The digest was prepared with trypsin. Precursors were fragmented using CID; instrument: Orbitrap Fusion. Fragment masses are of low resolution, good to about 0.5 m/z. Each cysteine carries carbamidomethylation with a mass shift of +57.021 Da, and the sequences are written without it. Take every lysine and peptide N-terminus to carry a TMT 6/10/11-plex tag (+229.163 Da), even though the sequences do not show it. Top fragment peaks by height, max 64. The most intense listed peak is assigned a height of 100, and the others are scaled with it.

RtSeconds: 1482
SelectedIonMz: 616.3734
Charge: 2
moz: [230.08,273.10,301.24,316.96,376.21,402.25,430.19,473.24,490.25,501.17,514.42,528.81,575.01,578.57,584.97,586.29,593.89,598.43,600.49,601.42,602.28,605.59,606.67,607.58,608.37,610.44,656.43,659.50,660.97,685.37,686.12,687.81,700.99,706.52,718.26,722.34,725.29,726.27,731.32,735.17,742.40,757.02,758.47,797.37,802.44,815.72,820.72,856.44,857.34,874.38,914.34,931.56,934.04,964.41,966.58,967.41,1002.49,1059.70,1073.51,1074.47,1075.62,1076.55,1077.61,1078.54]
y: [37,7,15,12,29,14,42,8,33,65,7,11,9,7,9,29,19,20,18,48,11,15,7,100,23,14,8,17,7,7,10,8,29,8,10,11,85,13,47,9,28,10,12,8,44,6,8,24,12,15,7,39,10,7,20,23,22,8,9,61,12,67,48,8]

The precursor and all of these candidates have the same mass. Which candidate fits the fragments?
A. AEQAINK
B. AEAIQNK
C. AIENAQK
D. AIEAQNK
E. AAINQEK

Answer: B

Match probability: 0.90
What each peak is: a1+ 273.10; b1+ 301.24; y1+ 376.21; a2+ 402.25; b2+ 430.19; a3+ or y2-NH3+ 473.24; y2+ 490.25; b3+ 501.17; a4+ 586.29; precursor-H2O++ 607.58; y4+ 731.32; b5+ 742.40; y5+ 802.44; b6+ 856.44; b6+ isotope 857.34; y6-NH3+ 914.34; y6+ 931.56